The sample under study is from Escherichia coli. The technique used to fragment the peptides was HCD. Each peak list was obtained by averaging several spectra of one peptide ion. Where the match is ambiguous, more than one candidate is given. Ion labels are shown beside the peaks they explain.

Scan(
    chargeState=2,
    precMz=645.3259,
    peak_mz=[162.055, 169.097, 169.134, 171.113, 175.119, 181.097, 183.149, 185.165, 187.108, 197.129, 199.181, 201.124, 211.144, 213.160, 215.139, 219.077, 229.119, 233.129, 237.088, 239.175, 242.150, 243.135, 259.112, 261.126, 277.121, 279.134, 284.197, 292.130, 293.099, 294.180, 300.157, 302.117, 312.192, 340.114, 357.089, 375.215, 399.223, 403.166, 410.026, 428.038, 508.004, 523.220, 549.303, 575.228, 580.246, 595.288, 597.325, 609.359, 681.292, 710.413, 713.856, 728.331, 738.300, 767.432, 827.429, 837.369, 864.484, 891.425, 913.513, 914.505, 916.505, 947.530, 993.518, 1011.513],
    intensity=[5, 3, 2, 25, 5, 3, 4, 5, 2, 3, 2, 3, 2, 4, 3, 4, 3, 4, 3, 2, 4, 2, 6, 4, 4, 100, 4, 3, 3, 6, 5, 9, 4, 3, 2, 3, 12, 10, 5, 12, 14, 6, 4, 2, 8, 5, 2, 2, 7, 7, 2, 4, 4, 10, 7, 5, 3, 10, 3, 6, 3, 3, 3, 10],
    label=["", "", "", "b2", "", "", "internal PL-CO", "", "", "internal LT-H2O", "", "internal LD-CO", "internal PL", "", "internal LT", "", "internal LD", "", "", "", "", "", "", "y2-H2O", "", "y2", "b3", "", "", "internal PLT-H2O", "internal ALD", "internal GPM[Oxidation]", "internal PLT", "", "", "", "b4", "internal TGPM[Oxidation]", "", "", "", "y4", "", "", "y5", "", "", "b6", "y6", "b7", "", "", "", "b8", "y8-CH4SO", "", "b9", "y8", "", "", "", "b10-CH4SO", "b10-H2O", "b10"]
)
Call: VALDPLTGPM[Oxidation]PY - 99%
Mods: oxidation on M10
Theoretical neutral mass: 1288.6373 Da
Matched intensity: 66%
Bond coverage: 8 of 11
Protein's organism: Escherichia coli
Order not fixed by the main ion series: V1-A2, P5-L6, P11-Y12